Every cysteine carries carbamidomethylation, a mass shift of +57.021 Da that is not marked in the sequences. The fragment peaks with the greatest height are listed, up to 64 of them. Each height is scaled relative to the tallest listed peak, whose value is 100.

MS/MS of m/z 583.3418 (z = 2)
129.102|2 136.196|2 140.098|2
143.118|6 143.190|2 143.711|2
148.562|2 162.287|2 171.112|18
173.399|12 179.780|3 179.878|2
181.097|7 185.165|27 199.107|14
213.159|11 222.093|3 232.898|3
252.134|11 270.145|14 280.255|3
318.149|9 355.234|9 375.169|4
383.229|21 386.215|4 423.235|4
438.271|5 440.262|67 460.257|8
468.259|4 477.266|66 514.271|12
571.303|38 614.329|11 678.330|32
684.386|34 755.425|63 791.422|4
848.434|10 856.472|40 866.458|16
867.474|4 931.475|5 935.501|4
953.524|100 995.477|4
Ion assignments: int PT-CO 171.112, int PT-H2O 181.097, a2+ 185.165, int PT 199.107, b2+ 213.159, int PTA-H2O 252.134, int PTA 270.145, int IPTA 383.229, y4-NH3+ 423.235, y4+ 440.262, y9-H2O++ 468.259, y9++ 477.266, int PTALM 514.271, y5+ 571.303, y6+ 684.386, y7+ 755.425, y8+ 856.472, y9+ 953.524
Top hit: VIPTALMPAPR, probability 99%
Mods: none
Elemental formula: C53H92N14O13S
Calculated mass: 1164.6689 Da
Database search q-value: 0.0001
Observed mass: 1164.669 Da
Residues the ladder does not order: V1-I2, P8-R11

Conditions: The origin of the sample is Ferrimicrobium acidiphilum DSM 19497. Cells lysed in 1% SDS with sonication, reduced with TCEP, alkylated with iodoacetamide, chloroform-methanol precipitated, trypsin digested, SepPak cleaned, basic reverse phase fractionated into 12 fractions; nano C18 LC on Orbitrap Fusion, DDA HCD. Sample conditions: run type: fraction series; strain: DSM 19497; material: cells; fraction: basic reverse phase fraction 02. Enzyme: trypsin. Setup: Orbitrap Fusion, HCD.